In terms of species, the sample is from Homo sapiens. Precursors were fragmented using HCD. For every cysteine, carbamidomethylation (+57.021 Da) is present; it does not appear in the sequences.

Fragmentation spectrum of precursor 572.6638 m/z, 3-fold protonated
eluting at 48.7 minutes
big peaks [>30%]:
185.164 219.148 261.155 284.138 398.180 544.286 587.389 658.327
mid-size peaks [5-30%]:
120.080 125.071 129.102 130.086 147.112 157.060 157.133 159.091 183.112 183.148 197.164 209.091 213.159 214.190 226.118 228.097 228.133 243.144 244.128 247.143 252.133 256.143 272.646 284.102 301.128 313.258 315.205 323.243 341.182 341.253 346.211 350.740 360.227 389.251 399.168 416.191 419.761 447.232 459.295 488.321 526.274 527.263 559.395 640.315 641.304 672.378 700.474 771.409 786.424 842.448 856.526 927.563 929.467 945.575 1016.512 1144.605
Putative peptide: KIVFVLSSALNPWNK
Conf.: almost certain, 99%
PTMs: none; Formula: C82H130N20O20; Protein: 4-hydroxyphenylpyruvate dioxygenase (HPD, P32754); Organism: Homo sapiens; Order not fixed by the main ion series: K1-V3
Explained peaks:
- 544.286: y4
- 587.389: b5
- 261.155: y2
- 185.164: IV-CO internal
- 658.327: y5
- 398.180: NPW internal
- 284.138: PW internal
- 219.148: VF-CO internal
- 129.102: y1-H2O
- 247.143: VF internal
- 120.080: immonium F
- 700.474: b6
- 771.409: y6
- 447.232: y3
- 488.321: b4
- 213.159: IV internal
- 256.143: PW-CO internal
- 559.395: a5
- 346.211: VFV internal
- 360.227: IVF internal
- 641.304: y5-NH3
- 228.133: LN internal
- 272.646: y4++
- 323.243: b3-H2O
- 526.274: y4-H2O
- 459.295: IVFV internal
- 527.263: y4-NH3
- 147.112: y1
- 159.091: immonium W
- 341.253: b3
- 856.526: b8-H2O
- 130.086: y1-NH3
- 945.575: b9
- 842.448: y7
- 244.128: y2-NH3
- 350.740: b6++
- 313.258: a3
- 243.144: y2-H2O
- 1016.512: y9
- 927.563: b9-H2O
- 301.128: WN internal
- 214.190: a2